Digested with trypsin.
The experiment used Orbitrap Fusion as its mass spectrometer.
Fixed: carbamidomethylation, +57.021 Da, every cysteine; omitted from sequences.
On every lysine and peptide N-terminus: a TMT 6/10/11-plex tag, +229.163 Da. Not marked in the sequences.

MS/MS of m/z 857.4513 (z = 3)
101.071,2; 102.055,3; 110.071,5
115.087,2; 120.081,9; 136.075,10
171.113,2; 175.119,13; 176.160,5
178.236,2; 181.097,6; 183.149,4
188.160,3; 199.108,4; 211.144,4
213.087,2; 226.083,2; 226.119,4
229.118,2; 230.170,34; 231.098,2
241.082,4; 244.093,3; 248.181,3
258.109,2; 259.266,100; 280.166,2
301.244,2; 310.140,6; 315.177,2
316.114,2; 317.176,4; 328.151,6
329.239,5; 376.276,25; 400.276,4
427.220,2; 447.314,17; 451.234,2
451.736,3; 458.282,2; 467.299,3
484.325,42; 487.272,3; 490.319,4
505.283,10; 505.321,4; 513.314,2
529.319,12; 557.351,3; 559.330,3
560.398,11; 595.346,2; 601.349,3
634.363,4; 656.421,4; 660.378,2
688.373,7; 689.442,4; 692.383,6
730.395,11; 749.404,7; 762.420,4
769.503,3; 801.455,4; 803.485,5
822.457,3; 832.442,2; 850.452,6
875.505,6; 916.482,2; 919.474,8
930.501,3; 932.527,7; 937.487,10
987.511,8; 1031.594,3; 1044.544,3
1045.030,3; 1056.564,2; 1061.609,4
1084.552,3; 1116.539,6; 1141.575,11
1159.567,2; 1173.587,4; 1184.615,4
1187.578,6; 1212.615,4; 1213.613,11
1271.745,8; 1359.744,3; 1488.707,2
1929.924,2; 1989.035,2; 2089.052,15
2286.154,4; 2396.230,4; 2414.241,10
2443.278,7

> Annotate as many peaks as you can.
y1 = 376.276, y2 = 447.314, y3 = 560.398, y4 = 689.442, y5 = 803.485, y6 = 932.527, y7 = 1031.594, b1 = 329.239, b2 = 400.276, b3 = 529.319, b4 = 692.383, b5 = 749.404, b6 = 850.452, b7 = 937.487, b8 = 1084.552, b9 = 1141.575, b10 = 1212.615, b6-H2O = 832.442, b7-H2O = 919.474, a1 = 301.244, a6 = 822.457, a8 = 1056.564, a10 = 1184.615, internal GAP = 226.119, internal PTE-H2O = 310.140, internal PTE = 328.151, internal PTEV = 427.220, Imm-E = 102.055, Imm-F = 120.081, Imm-Y = 136.075, intact tag = 230.170

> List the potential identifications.
VAEYGTSFGAPTEVENELAK (confident)

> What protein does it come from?
Glutamate-1-semialdehyde 2,1-aminomutase (hemL, P30949), residues 81 to 100.

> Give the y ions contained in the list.
y1, y2, y3, y4, y5, y6 and y7.

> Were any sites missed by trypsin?
None.

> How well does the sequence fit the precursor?
The m/z calculates to 857.4512, so the error is +0.1 ppm.